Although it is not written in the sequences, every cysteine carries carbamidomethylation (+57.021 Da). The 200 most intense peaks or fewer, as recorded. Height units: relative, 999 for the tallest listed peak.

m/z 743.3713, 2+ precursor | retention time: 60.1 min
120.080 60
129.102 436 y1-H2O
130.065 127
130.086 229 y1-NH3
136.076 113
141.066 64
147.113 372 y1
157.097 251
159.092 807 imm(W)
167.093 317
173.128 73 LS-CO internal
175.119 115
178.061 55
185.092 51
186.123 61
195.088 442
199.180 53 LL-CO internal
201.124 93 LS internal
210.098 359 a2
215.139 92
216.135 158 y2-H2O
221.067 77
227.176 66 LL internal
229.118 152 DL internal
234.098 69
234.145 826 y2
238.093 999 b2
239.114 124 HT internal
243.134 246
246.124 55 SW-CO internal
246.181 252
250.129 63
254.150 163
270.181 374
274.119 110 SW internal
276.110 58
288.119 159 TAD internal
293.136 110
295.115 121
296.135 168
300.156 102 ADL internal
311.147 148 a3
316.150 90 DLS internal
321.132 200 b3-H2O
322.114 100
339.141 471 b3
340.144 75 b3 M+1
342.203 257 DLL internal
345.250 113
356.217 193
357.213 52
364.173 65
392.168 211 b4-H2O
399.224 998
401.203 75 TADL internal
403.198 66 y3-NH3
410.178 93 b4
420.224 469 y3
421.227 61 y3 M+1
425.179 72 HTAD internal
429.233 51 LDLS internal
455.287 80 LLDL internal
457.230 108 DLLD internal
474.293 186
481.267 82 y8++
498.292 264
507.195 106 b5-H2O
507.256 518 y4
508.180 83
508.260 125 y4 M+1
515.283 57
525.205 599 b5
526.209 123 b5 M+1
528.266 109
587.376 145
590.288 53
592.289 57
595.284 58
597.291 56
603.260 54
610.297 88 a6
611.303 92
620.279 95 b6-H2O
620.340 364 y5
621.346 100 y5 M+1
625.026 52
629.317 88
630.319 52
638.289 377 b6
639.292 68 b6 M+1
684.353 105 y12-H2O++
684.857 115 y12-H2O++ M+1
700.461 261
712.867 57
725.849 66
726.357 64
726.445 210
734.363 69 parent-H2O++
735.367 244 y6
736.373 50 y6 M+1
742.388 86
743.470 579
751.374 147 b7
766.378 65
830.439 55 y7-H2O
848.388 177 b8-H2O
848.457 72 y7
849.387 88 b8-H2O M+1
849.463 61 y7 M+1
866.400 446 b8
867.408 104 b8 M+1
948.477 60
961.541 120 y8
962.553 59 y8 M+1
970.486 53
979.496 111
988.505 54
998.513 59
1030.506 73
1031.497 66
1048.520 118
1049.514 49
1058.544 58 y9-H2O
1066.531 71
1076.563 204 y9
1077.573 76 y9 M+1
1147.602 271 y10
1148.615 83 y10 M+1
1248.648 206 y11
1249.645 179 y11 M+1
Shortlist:
  (carb)-GHTADLLDLSWSK	99%
PTMs: carbamylation on the N-terminus; Calculated mass: 1484.7260 Da; Protein: WD repeat-containing protein 44 (WDR44, Q5JSH3); Position in protein: 605-617; Species: Homo sapiens; Observed mass: 1484.728 Da; Order taken from the database: G1-H2

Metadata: The biological material was derived from Homo sapiens. Conditions of this sample: clinical group: histologically normal; time: adult; material: monocytes; extract: basic reversed-phase peptide fractionation; method: basic reversed-phase fractionation, LTQ Orbitrap Elite; fraction: 26. For digestion, trypsin was used. The method of fragmentation was HCD.